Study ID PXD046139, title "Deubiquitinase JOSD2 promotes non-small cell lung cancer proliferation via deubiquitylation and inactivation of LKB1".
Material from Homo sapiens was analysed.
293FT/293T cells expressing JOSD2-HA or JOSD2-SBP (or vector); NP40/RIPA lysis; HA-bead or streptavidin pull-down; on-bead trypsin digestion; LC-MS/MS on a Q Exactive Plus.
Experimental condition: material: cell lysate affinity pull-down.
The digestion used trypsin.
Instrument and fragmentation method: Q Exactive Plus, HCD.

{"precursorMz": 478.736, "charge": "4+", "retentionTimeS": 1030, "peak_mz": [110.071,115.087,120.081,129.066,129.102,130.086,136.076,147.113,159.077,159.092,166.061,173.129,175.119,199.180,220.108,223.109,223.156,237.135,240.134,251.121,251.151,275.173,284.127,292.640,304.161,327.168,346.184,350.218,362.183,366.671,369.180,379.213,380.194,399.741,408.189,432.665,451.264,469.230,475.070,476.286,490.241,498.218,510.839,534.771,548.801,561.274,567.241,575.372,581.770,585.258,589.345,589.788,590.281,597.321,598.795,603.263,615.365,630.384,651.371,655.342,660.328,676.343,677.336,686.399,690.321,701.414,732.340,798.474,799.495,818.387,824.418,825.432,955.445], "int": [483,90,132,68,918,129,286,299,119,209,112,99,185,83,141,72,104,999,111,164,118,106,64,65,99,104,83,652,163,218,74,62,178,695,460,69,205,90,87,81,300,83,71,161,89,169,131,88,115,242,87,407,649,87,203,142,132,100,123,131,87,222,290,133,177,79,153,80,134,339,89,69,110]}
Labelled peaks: y1 175.12 | y2 304.16 | y3 490.24 | y4 561.27 | y5 690.32 | y6 818.39 | y7 955.45 | y8++ 534.77 | y9++ 598.80 | y10++ 655.34 | b5 603.26 | y9-H2O++ 589.79 | y9-NH3++ 590.28 | b2-H2O 240.13 | b3-H2O 369.18 | b4-H2O 498.22 | b5-H2O 585.26 | imm H 110.07 | imm W 159.09
Candidate: EKEESIQLHQEAWER
Probability correct: 0.99
Modifications: none
Elemental formula: C82H126N24O29
Monoisotopic mass: 1910.9123 Da
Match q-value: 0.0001
Neutral mass: 1910.915 Da